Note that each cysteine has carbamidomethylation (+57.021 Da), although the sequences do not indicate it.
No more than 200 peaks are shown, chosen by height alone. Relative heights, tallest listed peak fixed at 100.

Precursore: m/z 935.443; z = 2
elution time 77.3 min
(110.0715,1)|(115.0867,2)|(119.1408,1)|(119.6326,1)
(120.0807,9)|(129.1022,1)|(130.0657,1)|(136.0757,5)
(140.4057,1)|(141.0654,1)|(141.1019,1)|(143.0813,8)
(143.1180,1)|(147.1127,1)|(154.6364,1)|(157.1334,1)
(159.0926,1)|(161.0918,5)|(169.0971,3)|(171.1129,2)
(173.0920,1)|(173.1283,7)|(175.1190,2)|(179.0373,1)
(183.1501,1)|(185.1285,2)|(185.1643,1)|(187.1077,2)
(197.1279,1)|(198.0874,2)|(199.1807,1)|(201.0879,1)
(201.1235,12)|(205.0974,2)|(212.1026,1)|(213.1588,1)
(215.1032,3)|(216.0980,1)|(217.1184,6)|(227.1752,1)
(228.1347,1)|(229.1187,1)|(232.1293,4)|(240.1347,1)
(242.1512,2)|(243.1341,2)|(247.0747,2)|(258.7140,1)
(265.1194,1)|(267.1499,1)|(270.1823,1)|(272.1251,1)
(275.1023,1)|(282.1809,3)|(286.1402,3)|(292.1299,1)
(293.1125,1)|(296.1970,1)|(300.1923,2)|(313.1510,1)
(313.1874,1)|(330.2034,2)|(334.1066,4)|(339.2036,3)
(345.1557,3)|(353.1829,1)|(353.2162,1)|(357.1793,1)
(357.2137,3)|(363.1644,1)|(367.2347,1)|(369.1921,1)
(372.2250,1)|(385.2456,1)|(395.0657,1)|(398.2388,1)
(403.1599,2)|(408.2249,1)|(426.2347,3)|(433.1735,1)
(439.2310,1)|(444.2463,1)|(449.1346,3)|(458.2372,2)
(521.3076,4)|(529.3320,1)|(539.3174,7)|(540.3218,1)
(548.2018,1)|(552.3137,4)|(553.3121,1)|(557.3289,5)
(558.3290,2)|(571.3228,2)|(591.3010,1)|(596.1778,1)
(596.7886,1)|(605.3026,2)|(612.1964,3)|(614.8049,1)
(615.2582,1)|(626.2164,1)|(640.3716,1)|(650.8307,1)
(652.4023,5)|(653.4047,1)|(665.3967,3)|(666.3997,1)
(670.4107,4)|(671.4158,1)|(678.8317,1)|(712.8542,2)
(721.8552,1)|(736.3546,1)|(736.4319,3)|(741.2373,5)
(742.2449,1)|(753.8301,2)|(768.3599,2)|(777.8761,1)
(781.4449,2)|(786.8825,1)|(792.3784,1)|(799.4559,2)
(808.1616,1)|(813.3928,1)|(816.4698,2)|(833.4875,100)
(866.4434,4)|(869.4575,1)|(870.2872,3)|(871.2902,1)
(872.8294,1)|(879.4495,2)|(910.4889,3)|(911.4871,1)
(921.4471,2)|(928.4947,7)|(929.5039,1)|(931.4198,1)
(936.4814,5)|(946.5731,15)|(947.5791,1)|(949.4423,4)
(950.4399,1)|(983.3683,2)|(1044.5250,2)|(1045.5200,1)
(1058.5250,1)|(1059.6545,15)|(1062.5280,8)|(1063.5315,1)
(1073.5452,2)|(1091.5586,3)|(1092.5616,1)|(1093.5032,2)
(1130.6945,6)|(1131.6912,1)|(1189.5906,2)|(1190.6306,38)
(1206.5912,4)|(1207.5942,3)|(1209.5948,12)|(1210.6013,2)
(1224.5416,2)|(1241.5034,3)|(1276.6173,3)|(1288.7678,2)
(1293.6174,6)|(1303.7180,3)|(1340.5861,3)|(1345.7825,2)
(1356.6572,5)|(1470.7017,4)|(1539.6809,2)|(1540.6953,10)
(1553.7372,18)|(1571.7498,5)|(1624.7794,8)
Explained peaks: 136.0757 = immonium Y; 143.0813 = y2-H2O; 161.0918 = y2; 173.1283 = a2; 201.1235 = b2; 232.1293 = y3; 282.1809 = b3-H2O; 300.1923 = b3; 313.1874 = y4-H2O; 339.2036 = b4-H2O; 357.2137 = b4; 426.2347 = b5-H2O; 444.2463 = b5; 529.3320 = a6; 539.3174 = b6-H2O; 540.3218 = b6-H2O iso1; 557.3289 = b6; 558.3290 = b6 iso1; 652.4023 = b7-H2O; 653.4047 = b7-H2O iso1; 670.4107 = b7; 671.4158 = b7 iso1; 781.4449 = b8-H2O; 799.4559 = b8; 910.4889 = b9-H2O; 911.4871 = b9-H2O iso1; 928.4947 = b9; 929.5039 = b9 iso1; 1073.5452 = b10-H2O; 1091.5586 = b10; 1092.5616 = b10 iso1; 1206.5912 = b11; 1207.5942 = b11 iso1; 1293.6174 = b12; 1539.6809 = b14
Plausible peptides:
1) SIVGSLLEEYDSMDVAAA, almost certain, 99%
PTMs: none | Formula: C80H128N18O31S | Calculated monoisotopic mass: 1868.8714 Da | Explained intensity: 20% | Bond coverage: 14 of 17 | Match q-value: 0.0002 | Termini: one end was not made by the enzyme

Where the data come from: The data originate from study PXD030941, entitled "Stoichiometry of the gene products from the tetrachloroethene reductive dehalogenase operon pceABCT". Digestion of the proteins employed trypsin. Instrument | Orbitrap Exploris 480.